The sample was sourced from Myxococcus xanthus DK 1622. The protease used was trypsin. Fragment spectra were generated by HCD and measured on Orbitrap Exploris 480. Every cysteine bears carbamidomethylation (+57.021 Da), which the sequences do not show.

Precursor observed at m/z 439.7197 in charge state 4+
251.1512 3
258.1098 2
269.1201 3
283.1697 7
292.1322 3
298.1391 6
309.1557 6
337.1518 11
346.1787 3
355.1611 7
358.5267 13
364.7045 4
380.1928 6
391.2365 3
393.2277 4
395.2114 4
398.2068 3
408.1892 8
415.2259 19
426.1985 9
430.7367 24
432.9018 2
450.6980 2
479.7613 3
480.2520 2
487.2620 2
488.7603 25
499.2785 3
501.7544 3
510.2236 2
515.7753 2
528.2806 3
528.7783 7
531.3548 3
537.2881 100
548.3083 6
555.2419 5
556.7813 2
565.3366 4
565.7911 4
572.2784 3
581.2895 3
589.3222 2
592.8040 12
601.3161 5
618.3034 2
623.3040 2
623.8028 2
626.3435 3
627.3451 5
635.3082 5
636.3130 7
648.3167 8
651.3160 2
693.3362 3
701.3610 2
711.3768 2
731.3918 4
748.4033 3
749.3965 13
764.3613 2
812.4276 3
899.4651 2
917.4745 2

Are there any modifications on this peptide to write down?
No, none to report.

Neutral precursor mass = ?
Mass (neutral) 1754.850 Da, computed as (m/z − 1.00728) × 4.

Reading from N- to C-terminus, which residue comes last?
Arginine [R].

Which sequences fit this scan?
EAGPAEQPFTYPHRR 99%

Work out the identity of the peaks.
258.1098 b3
283.1697 y4^2+
298.1391 int(PAE)
337.1518 b4-H2O
346.1787 int(PFT)
355.1611 b4
358.5267 y8^3+
364.7045 y5^2+
398.2068 a5
408.1892 b5-H2O
415.2259 y6^2+
426.1985 b5
480.2520 y7-NH3^2+
488.7603 y7^2+
528.2806 y8-H2O^2+
528.7783 y8-NH3^2+
537.2881 y8^2+
548.3083 y4-NH3
555.2419 b6
565.3366 y4
592.8040 y9-NH3^2+
601.3161 y9^2+
701.3610 y11^2+
711.3768 y5-NH3

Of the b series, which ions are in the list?
b3, b4, b5 and b6.